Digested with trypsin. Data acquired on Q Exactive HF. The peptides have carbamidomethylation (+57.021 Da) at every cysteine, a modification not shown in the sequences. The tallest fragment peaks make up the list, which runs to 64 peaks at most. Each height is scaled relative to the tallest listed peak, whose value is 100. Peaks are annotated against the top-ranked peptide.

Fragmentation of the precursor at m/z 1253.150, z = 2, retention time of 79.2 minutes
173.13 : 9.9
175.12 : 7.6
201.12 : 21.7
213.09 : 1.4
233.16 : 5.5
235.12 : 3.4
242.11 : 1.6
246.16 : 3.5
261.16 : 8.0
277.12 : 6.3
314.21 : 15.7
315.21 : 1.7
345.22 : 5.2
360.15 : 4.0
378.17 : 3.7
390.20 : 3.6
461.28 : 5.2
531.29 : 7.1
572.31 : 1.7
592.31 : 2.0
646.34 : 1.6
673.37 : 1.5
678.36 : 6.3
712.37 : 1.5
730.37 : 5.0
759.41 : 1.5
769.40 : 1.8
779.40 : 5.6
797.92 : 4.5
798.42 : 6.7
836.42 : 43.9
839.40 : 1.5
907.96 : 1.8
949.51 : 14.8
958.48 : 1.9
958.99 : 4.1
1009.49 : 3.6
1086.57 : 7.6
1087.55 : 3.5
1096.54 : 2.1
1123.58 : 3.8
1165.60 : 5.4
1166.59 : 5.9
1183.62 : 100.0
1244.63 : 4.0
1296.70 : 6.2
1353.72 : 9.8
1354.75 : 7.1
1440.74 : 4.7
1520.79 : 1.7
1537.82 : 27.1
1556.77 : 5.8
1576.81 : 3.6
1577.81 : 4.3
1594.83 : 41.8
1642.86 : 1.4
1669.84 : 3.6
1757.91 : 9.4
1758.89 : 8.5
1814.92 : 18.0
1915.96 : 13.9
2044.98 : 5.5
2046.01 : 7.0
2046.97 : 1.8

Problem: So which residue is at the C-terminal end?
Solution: R (arginine).

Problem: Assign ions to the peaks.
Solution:
y11	1183.62
y8	836.42
y16	1594.83
y15	1537.82
b2	201.12
y18	1814.92
b3	314.21
y9	949.51
y19	1915.96
a2	173.13
y13	1353.72
y17	1757.91
int(LF)	261.16
y1	175.12
y10	1086.57
y5	531.29
y16^2 M+1	798.42
int(FE)	277.12
y6	678.36
y12	1296.70
y11-NH3	1166.59
b15	1556.77
y7	779.40
y20	2044.98
int(LF-CO)	233.16
y11-H2O	1165.60
y3	345.22
b4	461.28
b7-H2O	730.37
y14	1440.74
y16^2	797.92
y16-NH3	1577.81
y19^2 M+1	958.99
int(FET-H2O)	360.15
precursor-NH3^2	1244.63
int(FET)	378.17
b16	1669.84
y16-H2O	1576.81
int(LFE)	390.20
y2	246.16
y21-H2O^2	1087.55
int(PH)	235.12
y21^2	1096.54
y19^2	958.48
y18^2	907.96
y15^2	769.40
y15-NH3	1520.79
b5-H2O	572.31
int(GPS)	242.11
y14-NH3^2	712.37

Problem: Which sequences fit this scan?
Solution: TVLFETGYGPSGLPHIGTFGEVAR, very likely

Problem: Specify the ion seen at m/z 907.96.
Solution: That's y18^2 at m/z 907.96, in other words the last 18 residues (GYGPSGLPHIGTFGEVAR), charge 2+.

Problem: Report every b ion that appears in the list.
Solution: b2, b3, b4, b15 and b16.

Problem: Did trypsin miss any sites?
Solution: Missed cleavages: none.

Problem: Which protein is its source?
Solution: Lysine--tRNA ligase (lysS, A0A1I7MXR0, Hyphomicrobium facile), residues 42 to 65 (shared; other genes: 1).